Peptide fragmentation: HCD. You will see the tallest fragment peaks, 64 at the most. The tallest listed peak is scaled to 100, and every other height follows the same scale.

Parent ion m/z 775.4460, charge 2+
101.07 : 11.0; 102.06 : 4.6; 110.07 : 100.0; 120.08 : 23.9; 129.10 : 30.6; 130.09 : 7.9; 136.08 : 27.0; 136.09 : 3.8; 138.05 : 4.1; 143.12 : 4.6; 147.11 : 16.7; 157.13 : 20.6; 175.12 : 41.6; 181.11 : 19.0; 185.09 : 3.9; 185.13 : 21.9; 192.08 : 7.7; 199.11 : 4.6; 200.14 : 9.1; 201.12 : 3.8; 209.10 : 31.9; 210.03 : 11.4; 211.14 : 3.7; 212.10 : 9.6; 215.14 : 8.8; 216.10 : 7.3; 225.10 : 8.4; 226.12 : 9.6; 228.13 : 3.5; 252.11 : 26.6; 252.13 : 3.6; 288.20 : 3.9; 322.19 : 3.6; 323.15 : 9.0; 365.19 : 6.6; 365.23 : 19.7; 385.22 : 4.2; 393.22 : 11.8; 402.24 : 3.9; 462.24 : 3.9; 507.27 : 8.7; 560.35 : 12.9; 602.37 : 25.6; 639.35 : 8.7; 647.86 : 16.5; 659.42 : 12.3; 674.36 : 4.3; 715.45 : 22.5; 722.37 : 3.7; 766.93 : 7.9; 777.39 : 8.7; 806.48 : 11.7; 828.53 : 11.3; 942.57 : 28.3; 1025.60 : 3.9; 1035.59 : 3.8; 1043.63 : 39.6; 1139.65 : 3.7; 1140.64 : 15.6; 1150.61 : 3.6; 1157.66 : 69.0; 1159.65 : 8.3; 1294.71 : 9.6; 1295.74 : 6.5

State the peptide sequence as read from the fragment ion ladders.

The precursor's neutral mass is 1548.877 Da, given m/z 775.4460 and charge 2+.

y ions, from the C-terminus, starting at water plus a proton (19.018):
y1 175.12: +156.10 = R
y2 288.20: +113.08 = L/I
y3 402.24: +114.04 = N
y5 602.37: +200.13 = a gap, perhaps L/I + S, or T + V
y6 715.45: +113.08 = L/I
y7 828.53: +113.08 = L/I
y8 942.57: +114.04 = N
y9 1043.63: +101.06 = T
y10 1157.66: +114.03 = N
y11 1294.71: +137.05 = H
Final y -> MH+: 255.17 = a gap, perhaps R + V

With a proton (1.007) as the starting point, the b ladder from the N-terminus reads:
b2 185.13: +184.12 = a gap, perhaps A + L/I
b4 393.22: +208.09 = a gap, perhaps A + H
b5 507.27: +114.05 = N
b7 722.37: +215.10 = a gap, perhaps N + T, or Q + S

Across the two ladders, b 185.13 to the complement of y 1294.71: 71.05 = A

Sequence with mass gaps: <184.12>AHNTNLL<200.13>NLR. Read L as L or I.

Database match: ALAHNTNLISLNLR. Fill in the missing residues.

- AL: calculated 184.121, observed 184.12
- SL: calculated 200.116, observed 200.13
The whole peptide comes to 1548.874 Da, against 1548.877 measured.

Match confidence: confident
Marked peaks: 175.12 [y1], 288.20 [y2], 402.24 [y3], 602.37 [y5], 715.45 [y6], 828.53 [y7], 942.57 [y8], 1043.63 [y9], 1157.66 [y10], 1294.71 [y11], 647.86 [y11(2+)], 185.13 [b2], 393.22 [b4], 507.27 [b5], 722.37 [b7], 385.22 [y3-NH3], 1025.60 [y9-H2O], 1139.65 [y10-H2O], 1140.64 [y10-NH3], 639.35 [y11-NH3(2+)], 157.13 [a2], 365.23 [a4], 766.93 [precursor-NH3(2+)], 181.11 [int(AH-CO)], 200.14 [int(NL-CO)], 201.12 [int(IS)], 209.10 [int(AH)], 216.10 [int(NT)], 228.13 [int(NL)], 252.11 [int(HN)], 322.19 [int(LAH)], 323.15 [int(AHN)], 110.07 [imm(H)]